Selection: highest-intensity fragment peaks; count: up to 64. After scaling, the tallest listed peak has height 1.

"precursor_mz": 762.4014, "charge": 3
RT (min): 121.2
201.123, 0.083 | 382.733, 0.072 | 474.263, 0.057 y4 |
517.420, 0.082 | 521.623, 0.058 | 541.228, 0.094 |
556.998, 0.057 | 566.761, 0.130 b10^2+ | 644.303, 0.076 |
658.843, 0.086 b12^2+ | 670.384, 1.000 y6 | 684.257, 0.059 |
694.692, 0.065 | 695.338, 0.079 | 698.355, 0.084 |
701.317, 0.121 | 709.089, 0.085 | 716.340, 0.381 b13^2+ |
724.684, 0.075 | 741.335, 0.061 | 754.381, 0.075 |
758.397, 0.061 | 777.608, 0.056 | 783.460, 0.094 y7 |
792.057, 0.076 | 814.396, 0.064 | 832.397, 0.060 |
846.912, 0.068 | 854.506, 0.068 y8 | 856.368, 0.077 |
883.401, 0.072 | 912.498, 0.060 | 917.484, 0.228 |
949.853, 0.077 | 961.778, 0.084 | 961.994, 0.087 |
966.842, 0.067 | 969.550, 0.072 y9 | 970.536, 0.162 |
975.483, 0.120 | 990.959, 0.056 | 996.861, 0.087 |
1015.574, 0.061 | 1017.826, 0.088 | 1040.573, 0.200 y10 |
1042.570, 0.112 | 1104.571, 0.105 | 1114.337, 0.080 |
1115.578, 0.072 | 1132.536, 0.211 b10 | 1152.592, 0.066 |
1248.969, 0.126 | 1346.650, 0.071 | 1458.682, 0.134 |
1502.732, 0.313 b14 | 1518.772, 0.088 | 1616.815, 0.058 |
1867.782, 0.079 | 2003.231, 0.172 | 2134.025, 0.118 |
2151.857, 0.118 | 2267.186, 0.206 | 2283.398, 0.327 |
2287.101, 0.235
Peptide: SSTDELKEELIADALPVLADR (90%)
Elemental formula: C98H165N25O37 | Theoretical neutral mass: 2284.1798 Da | Source protein: Plakophilin-1 (PKP1, Q13835) | Measured neutral mass: 2284.182 Da | Stretches of unproven order: S1-L10, P16-V17, L18-R21

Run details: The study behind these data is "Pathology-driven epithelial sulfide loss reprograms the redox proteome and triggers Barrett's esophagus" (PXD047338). The sample originates from Homo sapiens. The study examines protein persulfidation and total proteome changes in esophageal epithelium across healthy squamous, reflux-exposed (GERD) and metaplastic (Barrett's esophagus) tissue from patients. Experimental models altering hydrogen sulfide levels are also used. Recorded for this sample: material: esophageal biopsy. Digestion protease: trypsin. Data were collected on timsTOF Pro 2.